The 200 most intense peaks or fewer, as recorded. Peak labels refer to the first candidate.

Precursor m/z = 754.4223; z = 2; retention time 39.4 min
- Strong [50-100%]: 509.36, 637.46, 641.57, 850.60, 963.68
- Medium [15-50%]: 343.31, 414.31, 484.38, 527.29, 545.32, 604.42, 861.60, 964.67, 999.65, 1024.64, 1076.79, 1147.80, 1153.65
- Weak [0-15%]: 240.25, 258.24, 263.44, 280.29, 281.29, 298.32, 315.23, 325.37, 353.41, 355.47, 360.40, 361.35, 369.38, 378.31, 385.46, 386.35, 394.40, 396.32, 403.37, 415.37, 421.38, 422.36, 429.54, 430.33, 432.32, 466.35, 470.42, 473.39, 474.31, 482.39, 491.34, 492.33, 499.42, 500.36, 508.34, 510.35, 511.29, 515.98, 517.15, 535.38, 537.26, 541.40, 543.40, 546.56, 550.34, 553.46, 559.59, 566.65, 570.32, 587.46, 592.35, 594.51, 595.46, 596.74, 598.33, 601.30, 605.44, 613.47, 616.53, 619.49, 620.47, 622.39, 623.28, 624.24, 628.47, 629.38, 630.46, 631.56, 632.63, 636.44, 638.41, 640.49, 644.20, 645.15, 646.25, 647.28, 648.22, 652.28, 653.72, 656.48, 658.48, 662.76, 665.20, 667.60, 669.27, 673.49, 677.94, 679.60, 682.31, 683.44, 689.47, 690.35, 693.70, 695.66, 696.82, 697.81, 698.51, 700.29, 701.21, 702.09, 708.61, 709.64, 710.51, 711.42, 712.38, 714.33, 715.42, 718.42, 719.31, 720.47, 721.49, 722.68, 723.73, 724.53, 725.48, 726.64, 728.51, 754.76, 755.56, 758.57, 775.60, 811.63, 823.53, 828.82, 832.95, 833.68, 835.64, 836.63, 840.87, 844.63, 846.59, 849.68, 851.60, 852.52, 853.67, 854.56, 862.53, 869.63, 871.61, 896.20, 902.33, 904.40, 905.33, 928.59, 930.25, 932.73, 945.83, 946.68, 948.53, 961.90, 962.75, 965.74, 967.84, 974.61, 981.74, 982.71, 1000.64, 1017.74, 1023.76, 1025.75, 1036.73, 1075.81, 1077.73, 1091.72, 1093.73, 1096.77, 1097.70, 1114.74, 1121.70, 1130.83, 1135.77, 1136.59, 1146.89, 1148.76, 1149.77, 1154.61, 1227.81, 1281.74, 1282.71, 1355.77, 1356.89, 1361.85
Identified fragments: y2+ (281.29) | b4-H2O+ (343.31) | b4+ (361.35) | y3+ (394.40) | b5-H2O+ (414.31) | b5-H2O+ iso1 (415.37) | b5+ (432.32) | y4-H2O+ (491.34) | y4+ (509.36) | y4+ iso1 (510.35) | b6-H2O+ (527.29) | b6+ (545.32) | y5-H2O+ (619.49) | y5-NH3+ (620.47) | y5+ (637.46) | y5+ iso1 (638.41) | b7-H2O+ (640.49) | b7+ (658.48) | y7+ (850.60) | y7+ iso1 (851.60) | b9-NH3+ (854.56) | b9+ (871.61) | y8+ (963.68) | y8+ iso1 (964.67) | b10+ (999.65) | b10+ iso1 (1000.64) | y9+ (1076.79) | y9+ iso1 (1077.73) | b11+ (1114.74) | y10+ (1147.80) | y10+ iso1 (1148.76) | b12+ (1227.81) | b13+ (1355.77) | b13+ iso1 (1356.89)
Top candidate: SSSVAIINVQDLQK[Label:13C(6)] 99%
Cleavages seen: 9 of 13
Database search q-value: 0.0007
Source protein: Protein ARG5,6, mitochondrial (ARG5,6, Q01217)
Taxon: Saccharomyces cerevisiae
Neutral mass: 1506.830 Da

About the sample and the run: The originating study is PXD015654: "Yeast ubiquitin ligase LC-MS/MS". Species: Saccharomyces cerevisiae. Sample conditions: material: cells; medium: synthetic complete medium (SILAC light/heavy); time: early logarithmic phase. Proteins were cut into peptides with trypsin. Peptides were fragmented with CID and the spectra were recorded on LTQ Orbitrap Velos. The fragment scans are low resolution (about ±0.5 m/z).